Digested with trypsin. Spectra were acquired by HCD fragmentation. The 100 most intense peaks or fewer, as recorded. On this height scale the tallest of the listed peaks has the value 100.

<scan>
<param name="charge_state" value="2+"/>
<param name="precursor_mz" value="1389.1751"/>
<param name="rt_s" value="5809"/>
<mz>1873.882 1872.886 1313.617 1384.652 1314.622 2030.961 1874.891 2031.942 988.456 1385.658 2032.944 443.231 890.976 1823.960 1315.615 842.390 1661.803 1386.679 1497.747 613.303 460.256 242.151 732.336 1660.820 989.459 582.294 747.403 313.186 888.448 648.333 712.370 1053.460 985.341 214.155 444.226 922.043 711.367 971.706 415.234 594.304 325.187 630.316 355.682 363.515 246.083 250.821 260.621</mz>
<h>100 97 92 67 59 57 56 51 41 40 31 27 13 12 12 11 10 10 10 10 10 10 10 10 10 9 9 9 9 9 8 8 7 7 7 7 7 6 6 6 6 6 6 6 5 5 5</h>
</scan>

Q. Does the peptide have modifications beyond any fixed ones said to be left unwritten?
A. No, none to report.

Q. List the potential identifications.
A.
- QLAFSTVGTPDYIAPEVFMQTGYNK (99%)

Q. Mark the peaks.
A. 214.155 a(2), 242.151 b(2), 313.186 b(3), 443.231 b(4)-NH3, 460.256 b(4), 582.294 y(5), 630.316 b(6)-H2O, 648.333 b(6), 732.336 internal PEVFMQ, 747.403 b(7), 888.448 b(9)-NH3, 988.456 y(8), 989.459 y(8) M+1, 1313.617 y(11), 1314.622 y(11) M+1, 1315.615 y(11) M+2, 1384.652 y(12), 1385.658 y(12) M+1, 1497.747 y(13), 1660.820 y(14), 1872.886 y(16), 1873.882 y(16) M+1, 1874.891 y(16) M+2, 2030.961 y(18)

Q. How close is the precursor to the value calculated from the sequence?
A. Calculated m/z 1389.1782 implies an error of -2.2 ppm.